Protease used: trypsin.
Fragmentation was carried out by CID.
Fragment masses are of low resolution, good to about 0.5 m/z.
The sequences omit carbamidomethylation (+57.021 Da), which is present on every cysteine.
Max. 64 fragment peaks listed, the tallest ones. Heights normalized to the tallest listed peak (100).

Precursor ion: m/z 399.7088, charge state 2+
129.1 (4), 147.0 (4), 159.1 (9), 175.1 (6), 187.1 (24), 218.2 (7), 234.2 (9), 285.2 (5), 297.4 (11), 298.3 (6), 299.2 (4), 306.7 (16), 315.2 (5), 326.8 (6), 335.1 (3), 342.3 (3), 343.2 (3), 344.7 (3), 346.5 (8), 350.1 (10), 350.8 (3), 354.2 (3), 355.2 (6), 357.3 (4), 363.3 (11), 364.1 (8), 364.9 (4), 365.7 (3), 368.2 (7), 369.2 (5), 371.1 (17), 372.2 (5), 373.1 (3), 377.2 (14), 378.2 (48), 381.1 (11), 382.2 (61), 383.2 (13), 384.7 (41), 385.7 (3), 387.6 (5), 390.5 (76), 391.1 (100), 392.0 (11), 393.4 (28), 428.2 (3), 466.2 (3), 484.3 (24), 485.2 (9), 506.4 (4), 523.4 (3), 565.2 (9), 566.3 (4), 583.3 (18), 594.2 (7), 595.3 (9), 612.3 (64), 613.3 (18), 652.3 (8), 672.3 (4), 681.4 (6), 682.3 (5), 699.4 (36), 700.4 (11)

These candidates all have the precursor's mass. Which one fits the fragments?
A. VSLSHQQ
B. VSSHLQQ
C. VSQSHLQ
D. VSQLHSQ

D. Matches (b and y ions) = 9 for A, 8 for B, 10 for C and 14 for D.

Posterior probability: 0.99
Fragment assignments:
- 129.1: y(1)-H2O
- 147.0: y(1)
- 159.1: a(2)
- 187.1: b(2)
- 234.2: y(2)
- 306.7: y(5)(2+)
- 315.2: b(3)
- 350.1: y(6)(2+)
- 354.2: y(3)-NH3
- 371.1: y(3)
- 372.2: y(3) iso1
- 391.1: parent-H2O(2+)
- 428.2: b(4)
- 466.2: y(4)-H2O
- 484.3: y(4)
- 485.2: y(4) iso1
- 565.2: b(5)
- 566.3: b(5) iso1
- 594.2: y(5)-H2O
- 595.3: y(5)-NH3
- 612.3: y(5)
- 613.3: y(5) iso1
- 652.3: b(6)
- 681.4: y(6)-H2O
- 699.4: y(6)
- 700.4: y(6) iso1